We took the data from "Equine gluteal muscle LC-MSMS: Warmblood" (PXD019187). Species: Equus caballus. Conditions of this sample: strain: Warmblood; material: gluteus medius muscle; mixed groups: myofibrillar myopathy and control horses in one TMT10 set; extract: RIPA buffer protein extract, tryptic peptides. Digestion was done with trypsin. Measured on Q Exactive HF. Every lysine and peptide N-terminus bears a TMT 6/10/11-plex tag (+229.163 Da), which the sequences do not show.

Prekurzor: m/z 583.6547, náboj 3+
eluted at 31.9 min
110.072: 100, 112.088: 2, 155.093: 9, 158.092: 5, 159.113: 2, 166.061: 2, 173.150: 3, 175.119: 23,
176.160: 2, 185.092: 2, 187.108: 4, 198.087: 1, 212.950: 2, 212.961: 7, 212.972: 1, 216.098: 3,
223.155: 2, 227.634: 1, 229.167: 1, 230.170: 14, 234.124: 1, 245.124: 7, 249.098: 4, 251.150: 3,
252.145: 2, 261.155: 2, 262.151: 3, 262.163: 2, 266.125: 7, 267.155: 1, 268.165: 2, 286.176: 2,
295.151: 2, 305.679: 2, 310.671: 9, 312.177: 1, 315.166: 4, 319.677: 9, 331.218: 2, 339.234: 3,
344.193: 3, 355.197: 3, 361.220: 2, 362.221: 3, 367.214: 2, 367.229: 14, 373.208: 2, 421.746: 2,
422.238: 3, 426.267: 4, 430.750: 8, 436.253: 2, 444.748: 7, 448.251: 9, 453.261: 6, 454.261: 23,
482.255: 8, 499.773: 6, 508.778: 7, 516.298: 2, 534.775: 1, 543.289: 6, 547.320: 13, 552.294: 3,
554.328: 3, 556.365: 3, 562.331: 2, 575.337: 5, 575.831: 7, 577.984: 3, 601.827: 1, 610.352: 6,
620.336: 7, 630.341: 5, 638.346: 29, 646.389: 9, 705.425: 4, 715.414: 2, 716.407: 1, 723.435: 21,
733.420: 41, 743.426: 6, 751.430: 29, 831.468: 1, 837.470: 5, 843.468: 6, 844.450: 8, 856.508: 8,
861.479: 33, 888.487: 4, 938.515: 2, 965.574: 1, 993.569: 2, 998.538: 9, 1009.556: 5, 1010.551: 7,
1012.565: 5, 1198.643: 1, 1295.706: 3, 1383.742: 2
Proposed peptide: HSPSIHQSVVSVSR
Certainty: 99%
Mass error: -6.3 ppm
Share of listed intensity explained: 77%
Bond coverage: 13 of 13
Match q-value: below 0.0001
Organism: Equus caballus
Observed mass: 1747.942 Da
Interpreted peaks: 175.119 [y1 +R] | 262.151 [y2 +S] | 361.220 [y3 +V] | 448.251 [y4 +S] | 547.320 [y5 +V] | 646.389 [y6 +V] | 733.420 [y7 +S] | 367.214 [y7(2+)] | 861.479 [y8 +Q] | 998.538 [y9 +H] | 499.773 [y9(2+)] | 1198.643 [y11 +SI] | 1295.706 [y12 +P] | 367.229 [b1 +H] | 454.261 [b2 +S] | 227.634 [b2(2+)] | 638.346 [b4 +PS] | 319.677 [b4(2+)] | 751.430 [b5 +I] | 888.487 [b6 +H] | 444.748 [b6(2+)] | 508.778 [b7(2+) +Q] | 552.294 [b8(2+) +S] | 601.827 [b9(2+) +V] | 158.092 [y1-17] | 245.124 [y2-17] | 344.193 [y3-17] | 715.414 [y7-18] | 843.468 [y8-18] | 844.450 [y8-17] | 422.238 [y8-18(2+)] | 436.253 [b2-18] | 267.155 [b3-18(2+)] | 620.336 [b4-18] | 310.671 [b4-18(2+)] | 543.289 [b8-18(2+)] | 339.234 [a1] | 426.267 [a2] | 610.352 [a4] | 723.435 [a5] | 577.984 [prec-17(3+)] | 159.113 [internal-SV-28] | 185.092 [internal-SP] | 187.108 [internal-SV] | 198.087 [internal-QS-18] | 216.098 [internal-QS] | 223.155 [internal-IH-28] | 251.150 [internal-IH] | 266.125 [internal-HQ] | 268.165 [internal-SVV-18] | 286.176 [internal-SVV] | 315.166 [internal-QSV] | 373.208 [internal-SVVS] | 110.072 [immonium H] | 112.088 [immonium R-17] | 230.170 [whole tag]